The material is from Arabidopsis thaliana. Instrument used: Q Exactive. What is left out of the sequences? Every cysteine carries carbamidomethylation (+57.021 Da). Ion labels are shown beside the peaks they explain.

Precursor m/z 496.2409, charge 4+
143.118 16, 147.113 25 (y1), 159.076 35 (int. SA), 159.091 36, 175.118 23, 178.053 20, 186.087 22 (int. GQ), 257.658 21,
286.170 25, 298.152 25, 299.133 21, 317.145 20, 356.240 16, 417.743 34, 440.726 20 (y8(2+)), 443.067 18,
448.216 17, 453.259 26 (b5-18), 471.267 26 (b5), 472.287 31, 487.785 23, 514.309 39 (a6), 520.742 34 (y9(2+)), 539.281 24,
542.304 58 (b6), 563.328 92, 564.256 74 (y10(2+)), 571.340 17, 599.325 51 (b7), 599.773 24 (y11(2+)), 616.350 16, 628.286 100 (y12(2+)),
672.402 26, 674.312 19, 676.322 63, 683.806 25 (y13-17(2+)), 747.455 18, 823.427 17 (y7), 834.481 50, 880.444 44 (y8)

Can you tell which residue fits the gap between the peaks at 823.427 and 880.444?
The distance between the peaks is 57.017, which fits the residue mass of glycine (G), 57.021.

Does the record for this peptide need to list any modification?
Modifications to report: none.

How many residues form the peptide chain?
Its length is 20 residues.

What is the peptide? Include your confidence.
GRGISAGQGASCGFGMRGQK
Match confidence: high